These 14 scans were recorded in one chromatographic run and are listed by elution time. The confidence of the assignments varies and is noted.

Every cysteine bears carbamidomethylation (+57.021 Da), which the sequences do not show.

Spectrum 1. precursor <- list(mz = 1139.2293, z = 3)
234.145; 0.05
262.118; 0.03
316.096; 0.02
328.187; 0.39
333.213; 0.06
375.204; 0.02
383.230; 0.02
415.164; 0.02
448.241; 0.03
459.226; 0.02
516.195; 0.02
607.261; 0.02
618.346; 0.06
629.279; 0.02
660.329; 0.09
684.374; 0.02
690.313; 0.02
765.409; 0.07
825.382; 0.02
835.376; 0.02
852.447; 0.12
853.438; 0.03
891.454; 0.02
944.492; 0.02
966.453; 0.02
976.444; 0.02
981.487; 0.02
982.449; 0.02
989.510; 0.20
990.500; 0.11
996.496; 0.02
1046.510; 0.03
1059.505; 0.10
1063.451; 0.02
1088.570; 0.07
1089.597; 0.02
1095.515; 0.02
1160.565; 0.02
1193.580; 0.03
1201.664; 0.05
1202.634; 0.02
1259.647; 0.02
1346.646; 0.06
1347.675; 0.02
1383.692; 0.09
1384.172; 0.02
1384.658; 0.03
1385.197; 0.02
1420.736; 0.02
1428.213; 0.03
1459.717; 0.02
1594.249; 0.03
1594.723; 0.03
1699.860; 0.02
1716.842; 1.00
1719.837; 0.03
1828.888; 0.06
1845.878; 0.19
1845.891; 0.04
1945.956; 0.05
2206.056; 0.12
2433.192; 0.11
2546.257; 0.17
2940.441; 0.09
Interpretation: VIDMSSGYLNLNFVEPSSEDIVHSFGVDVSR as its M+3 isotope (55%); anything else (45%)
Neutral mass: 3414.666 Da (M+3 peak)
Fragment assignments:
b3 328.187
b4 459.226
b7 690.313
b8-H2O 835.376
b9 966.453
b11 1193.580
y13 1459.717

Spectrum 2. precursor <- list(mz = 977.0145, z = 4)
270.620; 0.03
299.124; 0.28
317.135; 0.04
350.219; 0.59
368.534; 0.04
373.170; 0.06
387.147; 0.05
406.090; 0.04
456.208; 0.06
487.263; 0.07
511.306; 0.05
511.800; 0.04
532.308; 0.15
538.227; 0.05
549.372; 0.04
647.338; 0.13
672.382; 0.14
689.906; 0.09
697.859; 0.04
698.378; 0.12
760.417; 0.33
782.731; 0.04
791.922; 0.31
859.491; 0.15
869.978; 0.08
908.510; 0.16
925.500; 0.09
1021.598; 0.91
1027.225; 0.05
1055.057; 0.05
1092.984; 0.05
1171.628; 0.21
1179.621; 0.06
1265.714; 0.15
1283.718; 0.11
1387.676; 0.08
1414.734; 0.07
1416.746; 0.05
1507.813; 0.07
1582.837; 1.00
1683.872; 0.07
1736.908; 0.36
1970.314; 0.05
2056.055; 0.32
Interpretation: no peptide assigned
Neutral mass: 3904.029 Da

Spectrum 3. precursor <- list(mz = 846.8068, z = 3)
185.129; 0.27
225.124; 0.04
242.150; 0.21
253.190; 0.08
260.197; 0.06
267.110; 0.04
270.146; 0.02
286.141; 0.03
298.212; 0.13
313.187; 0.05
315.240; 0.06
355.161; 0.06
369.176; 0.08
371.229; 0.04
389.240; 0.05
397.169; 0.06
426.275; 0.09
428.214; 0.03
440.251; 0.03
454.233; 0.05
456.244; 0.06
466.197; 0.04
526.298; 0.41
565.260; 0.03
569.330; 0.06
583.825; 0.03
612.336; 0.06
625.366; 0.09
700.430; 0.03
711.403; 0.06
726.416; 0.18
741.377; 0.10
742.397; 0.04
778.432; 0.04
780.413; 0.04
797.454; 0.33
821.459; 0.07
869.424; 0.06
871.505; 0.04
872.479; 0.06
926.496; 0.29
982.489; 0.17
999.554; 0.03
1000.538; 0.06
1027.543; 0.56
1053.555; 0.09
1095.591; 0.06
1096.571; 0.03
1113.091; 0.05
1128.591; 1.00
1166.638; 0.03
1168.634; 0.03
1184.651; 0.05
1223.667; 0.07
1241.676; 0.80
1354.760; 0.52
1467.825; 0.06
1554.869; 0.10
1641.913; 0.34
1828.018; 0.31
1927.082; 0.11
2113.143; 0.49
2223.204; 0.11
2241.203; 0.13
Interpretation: IALQN(+0.98)AVSVSSLLLTTEATVHEIK (95%)
Calculated mass: 2537.3952 Da; Source protein: Chaperonin GroEL (groEL, P42383); Neutral mass: 2537.399 Da
Fragment assignments:
b2 185.129
int(LQ) 242.150
y2 260.197
int(HE) 267.110
int(N(+0.98)AV) 286.141
b3 298.212
y5++ 313.187
y3-H2O 371.229
y3 389.240
b4 426.275
int(ALQN(+0.98)) 428.214
y4 526.298
b6 612.336
y5 625.366
b7 711.403
y6 726.416
y7 797.454
y15++ 821.459
y8 926.496
y19++ 999.554
y9 1027.543
b11-H2O 1053.555
y10 1128.591
b12-H2O 1166.638
y22-H2O++ 1168.634
b12 1184.651
y11-H2O 1223.667
y11 1241.676
y12 1354.760
y14 1554.869
y15 1641.913
y17 1828.018
y18 1927.082
y20 2113.143
y21-H2O 2223.204
y21 2241.203

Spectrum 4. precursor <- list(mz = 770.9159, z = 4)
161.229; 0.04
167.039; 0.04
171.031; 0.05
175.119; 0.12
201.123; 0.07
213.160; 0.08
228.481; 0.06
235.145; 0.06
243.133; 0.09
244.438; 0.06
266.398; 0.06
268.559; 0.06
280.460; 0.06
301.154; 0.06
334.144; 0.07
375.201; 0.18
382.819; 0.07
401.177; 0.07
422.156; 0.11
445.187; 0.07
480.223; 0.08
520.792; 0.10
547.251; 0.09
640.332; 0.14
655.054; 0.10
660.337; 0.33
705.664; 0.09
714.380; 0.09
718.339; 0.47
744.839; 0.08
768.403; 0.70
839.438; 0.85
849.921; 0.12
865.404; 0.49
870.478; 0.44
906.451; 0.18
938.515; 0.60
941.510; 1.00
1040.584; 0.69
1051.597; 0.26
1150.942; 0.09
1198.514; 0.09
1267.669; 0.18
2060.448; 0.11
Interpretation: APYTNLPVVVLVNGGSASASEIVAGALQDHK as its M+3 isotope (90%)
Calculated mass: 3076.6193 Da; Neutral mass: 3079.634 Da (M+3 peak)
Fragment assignments:
b5 547.251
b6 660.337
y7 768.403
y8 839.438
y19++ 906.451
y9 938.515
y10 1051.597
y12 1267.669

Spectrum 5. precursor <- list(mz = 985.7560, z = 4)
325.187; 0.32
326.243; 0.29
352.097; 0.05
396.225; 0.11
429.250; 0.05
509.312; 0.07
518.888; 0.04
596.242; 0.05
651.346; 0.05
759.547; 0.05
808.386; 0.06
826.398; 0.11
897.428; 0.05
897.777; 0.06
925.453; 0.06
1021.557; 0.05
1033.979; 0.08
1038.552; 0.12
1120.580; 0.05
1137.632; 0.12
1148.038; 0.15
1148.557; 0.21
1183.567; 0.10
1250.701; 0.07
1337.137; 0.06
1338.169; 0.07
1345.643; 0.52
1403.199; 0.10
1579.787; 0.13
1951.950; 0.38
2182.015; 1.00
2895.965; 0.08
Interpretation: LVIVSFTDYVLPNLALN(+0.98)DGSLDANYFQHRPYLDR (85%); anything else (15%)
Calculated mass: 3938.9843 Da; Neutral mass: 3938.995 Da
Fragment assignments:
int(LPN) 325.187
b3 326.243
int(PNLA) 396.225
int(PNLAL) 509.312
y23+++ 897.428
y17++ 1033.979
b9 1038.552
b10 1137.632
y19++ 1148.038
y20++ 1183.567
b11 1250.701
y23-NH3++ 1337.137
y23++ 1345.643
y12 1579.787
y16 1951.950
y18 2182.015

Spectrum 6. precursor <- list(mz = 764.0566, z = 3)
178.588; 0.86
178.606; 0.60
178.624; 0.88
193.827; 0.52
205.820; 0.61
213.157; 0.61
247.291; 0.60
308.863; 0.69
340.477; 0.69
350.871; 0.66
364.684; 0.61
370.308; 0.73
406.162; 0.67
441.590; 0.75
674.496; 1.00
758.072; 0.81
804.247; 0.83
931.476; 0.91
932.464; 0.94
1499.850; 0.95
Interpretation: VLGM(+15.99)SDLKDFVHKTSSPLNAN as its M+1 isotope (50%); anything else (50%)
Neutral mass: 2289.148 Da (M+1 peak)
Fragment assignments:
b2 213.157
y9 931.476

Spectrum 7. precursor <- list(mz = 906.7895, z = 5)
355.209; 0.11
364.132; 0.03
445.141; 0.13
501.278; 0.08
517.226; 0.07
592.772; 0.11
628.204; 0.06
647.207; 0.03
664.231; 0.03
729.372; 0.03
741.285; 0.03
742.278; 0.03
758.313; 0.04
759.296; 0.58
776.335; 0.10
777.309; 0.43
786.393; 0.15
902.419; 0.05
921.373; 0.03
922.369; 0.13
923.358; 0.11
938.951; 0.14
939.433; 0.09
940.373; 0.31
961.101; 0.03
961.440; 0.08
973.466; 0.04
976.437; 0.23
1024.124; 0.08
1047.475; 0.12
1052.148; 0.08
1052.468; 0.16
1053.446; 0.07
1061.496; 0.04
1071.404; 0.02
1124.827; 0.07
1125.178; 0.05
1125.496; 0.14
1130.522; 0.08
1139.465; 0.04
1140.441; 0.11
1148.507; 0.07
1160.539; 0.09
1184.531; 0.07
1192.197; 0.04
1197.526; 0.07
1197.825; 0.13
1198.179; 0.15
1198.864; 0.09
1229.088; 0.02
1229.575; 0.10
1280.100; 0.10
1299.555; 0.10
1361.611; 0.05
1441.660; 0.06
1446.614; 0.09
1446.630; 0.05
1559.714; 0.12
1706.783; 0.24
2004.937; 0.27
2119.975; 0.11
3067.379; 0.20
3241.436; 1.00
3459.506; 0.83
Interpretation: EMN(+0.98)SSNLYMSMSSWCYTHSLDGAGLFLFDHAAEEYEHAK (75%); EMNSSN(+0.98)LYMSMSSWCYTHSLDGAGLFLFDHAAEEYEHAK (20%)
The doubt is over which residue is modified.
Source protein: Bacterial non-heme ferritin (ftnA, P52093); Neutral mass: 4528.911 Da
Fragment assignments for the leading candidate:
y3 355.209
b4-H2O 445.141
y10++ 592.772
b6-NH3 647.207
b6 664.231
b7-H2O 759.296
b7 777.309
b8-H2O 922.369
b8-NH3 923.358
y16++ 938.951
b8 940.373
y25+++ 961.101
y25+++ iso1 961.440
y8 976.437
y9 1047.475
y27+++ 1052.148
b9 1071.404
y29+++ 1124.827
b10-H2O 1140.441
y21++ 1160.539
y10 1184.531
y31+++ 1197.526
y22++ 1229.088
y11 1299.555
y12 1446.630
y13 1559.714
y14 1706.783
y18 2004.937
y19 2119.975
y26 3067.379
y28 3241.436
y30 3459.506

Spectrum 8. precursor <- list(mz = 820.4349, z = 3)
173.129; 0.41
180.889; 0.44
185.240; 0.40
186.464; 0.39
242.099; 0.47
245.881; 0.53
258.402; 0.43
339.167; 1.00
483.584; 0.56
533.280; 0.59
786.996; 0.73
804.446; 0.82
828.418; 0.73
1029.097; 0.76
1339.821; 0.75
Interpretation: no peptide assigned
Neutral mass: 2458.283 Da

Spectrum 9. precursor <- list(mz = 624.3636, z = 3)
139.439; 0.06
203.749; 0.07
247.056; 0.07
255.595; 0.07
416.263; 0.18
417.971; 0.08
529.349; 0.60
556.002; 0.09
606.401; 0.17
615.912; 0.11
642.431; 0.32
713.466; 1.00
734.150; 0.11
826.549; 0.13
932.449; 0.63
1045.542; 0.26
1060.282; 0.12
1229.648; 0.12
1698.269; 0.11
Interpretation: LRPSSFEDIIAIIALGR (90%)
Calculated mass: 1870.0676 Da; Source protein: DNA polymerase III subunit alpha (dnaE, P56157); Neutral mass: 1870.069 Da
Fragment assignments:
y4 416.263
y5 529.349
y6 642.431
y7 713.466
y8 826.549
b8 932.449
b9 1045.542
b11 1229.648

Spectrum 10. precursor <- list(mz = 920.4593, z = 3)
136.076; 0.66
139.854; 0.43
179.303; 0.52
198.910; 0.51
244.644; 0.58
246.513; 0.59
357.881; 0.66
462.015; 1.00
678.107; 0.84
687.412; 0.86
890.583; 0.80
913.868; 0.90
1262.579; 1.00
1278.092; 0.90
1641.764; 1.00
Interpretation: unidentified
Neutral mass: 2758.356 Da

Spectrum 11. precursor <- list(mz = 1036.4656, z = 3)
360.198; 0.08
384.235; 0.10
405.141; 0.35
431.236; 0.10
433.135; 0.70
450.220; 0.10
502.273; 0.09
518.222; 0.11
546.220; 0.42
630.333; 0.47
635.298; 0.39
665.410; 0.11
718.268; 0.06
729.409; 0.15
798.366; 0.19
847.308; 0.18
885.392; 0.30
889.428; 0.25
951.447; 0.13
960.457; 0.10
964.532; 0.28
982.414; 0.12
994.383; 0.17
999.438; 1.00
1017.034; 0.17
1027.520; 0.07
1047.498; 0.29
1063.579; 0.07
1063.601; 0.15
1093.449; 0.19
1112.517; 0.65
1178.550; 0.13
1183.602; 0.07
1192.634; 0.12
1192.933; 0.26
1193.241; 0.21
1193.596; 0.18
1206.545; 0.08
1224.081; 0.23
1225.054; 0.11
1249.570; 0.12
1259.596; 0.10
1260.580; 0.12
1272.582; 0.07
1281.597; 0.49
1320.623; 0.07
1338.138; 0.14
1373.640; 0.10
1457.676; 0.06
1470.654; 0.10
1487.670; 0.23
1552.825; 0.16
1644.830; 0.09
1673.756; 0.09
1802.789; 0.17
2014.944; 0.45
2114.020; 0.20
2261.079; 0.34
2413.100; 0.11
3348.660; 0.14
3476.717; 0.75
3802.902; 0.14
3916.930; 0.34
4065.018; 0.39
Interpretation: DN(-17.03)GYIDGEFVLVESEHAAMSACVGAAAAGGR (70%); anything else (30%)
Neutral mass: 3106.375 Da
Fragment assignments:
y4 360.198
a4 405.141
y5 431.236
b4 433.135
y6 502.273
a5 518.222
b5 546.220
y8 630.333
b7 718.268
y9 729.409
b8 847.308
b16-H2O++ 885.392
y10 889.428
y20++ 951.447
y11 960.457
b9 994.383
y12 1047.498
b10 1093.449
y13 1178.550
b11 1206.545
y25++ 1224.081
y14 1249.570
y26-H2O++ 1272.582
y26++ 1281.597
y15 1320.623
y27++ 1338.138
y16 1457.676
y30-H2O++ 1487.670
y18 1673.756
y19 1802.789
y21 2014.944
y22 2114.020
y23 2261.079

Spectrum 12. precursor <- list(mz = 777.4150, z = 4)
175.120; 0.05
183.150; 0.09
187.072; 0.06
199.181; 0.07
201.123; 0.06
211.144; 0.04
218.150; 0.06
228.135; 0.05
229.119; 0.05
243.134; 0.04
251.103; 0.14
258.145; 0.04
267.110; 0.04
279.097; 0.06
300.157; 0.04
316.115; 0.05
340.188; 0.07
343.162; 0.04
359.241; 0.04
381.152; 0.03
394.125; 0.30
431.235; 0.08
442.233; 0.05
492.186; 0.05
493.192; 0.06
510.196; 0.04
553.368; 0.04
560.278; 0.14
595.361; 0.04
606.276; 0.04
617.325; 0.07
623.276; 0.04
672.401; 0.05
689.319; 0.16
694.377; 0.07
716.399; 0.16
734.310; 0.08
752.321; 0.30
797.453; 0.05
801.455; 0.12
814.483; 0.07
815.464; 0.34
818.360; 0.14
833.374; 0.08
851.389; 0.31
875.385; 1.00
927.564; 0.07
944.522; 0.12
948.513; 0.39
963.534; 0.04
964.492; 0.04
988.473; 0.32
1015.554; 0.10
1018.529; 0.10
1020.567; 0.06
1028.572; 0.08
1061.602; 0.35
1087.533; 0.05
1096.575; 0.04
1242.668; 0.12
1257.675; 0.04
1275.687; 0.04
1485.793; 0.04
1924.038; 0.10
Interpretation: LLVINDFVAQAYAISAMQENDLAQIGGIK as its M+1 isotope (30%); anything else (70%)
Neutral mass: 3105.631 Da (M+1 peak)
Fragment assignments:
a2 199.181
b5 553.368
b7-H2O 797.453
b7 815.464
y10 1028.572
y21-H2O++ 1087.533
y21++ 1096.575

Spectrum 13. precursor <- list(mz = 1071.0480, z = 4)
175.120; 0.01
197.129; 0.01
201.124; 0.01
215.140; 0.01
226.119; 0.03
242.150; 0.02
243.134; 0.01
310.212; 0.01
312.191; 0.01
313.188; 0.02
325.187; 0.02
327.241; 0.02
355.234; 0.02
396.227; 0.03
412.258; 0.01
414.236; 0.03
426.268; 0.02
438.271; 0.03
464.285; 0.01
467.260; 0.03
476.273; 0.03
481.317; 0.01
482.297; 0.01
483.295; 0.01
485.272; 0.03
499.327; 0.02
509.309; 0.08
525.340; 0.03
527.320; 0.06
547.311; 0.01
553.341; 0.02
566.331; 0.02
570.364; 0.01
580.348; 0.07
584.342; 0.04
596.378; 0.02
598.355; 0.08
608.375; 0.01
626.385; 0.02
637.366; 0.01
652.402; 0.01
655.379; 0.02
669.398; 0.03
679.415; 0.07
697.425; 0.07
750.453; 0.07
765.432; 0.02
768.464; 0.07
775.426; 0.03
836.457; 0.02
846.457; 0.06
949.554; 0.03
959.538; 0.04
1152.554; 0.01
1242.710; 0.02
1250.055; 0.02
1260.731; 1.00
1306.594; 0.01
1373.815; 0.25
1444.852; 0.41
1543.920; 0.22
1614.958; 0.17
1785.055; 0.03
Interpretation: CFEDDNITHVNNKIDPLNDIEIIELELILADIATLDK as its M+2 isotope (35%); CFEDDNITHVNNKIDPLN(+0.98)DIEIIELELILADIATLDK as its M+1 isotope (5%); CFEDDNITHVNN(+0.98)KIDPLNDIEIIELELILADIATLDK as its M+1 isotope (5%); CFEDDNITHVN(+0.98)NKIDPLNDIEIIELELILADIATLDK as its M+1 isotope (5%); anything else (50%)
Either deamidation, or the instrument picked a heavier isotope.
Neutral mass: 4280.163 Da (M+2 peak)
Fragment assignments for the leading candidate:
y4 476.273
y5 547.311
y11-H2O++ 584.342
y7 775.426
y8 846.457
y9 959.538

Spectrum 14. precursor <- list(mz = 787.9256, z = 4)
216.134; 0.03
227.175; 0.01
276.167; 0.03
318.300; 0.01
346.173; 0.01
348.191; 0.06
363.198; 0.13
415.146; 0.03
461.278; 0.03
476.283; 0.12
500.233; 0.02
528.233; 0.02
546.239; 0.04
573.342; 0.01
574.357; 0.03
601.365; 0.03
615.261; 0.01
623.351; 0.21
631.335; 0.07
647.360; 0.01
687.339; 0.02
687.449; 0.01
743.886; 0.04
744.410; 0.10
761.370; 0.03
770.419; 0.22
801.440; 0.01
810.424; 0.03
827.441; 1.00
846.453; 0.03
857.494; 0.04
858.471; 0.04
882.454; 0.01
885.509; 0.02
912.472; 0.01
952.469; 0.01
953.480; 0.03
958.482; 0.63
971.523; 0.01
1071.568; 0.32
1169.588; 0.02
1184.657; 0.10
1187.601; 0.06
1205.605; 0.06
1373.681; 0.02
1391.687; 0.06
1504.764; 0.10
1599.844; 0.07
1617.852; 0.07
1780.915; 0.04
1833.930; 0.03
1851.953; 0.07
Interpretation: ESTDISKPIFSWILYALLLM(+15.99)GFFISAR(+14.02) (35%); anything else (65%)
Neutral mass: 3147.673 Da
Fragment assignments:
int(SK) 216.134
int(IL) 227.175
int(IFS) 348.191
b4-H2O 415.146
int(ILYA) 461.278
b5-H2O 528.233
b5 546.239
b6-H2O 615.261
b12-H2O++ 687.339
b13-H2O++ 743.886
int(PIFSWI) 744.410
b7 761.370
b15-NH3++ 882.454
y8 958.482
y9 1071.568
y10 1184.657
b11-H2O 1187.601
b11 1205.605
b12-H2O 1373.681
b12 1391.687
b13 1504.764
b14-H2O 1599.844
b14 1617.852
b15 1780.915
b16-H2O 1833.930
b16 1851.953

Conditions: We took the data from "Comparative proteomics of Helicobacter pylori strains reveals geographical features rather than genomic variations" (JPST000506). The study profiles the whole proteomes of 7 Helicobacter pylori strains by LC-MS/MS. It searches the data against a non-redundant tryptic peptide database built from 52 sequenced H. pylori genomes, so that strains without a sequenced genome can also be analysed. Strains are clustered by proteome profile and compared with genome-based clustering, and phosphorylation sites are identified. The sample: organism: Helicobacter pylori. Digestion: trypsin.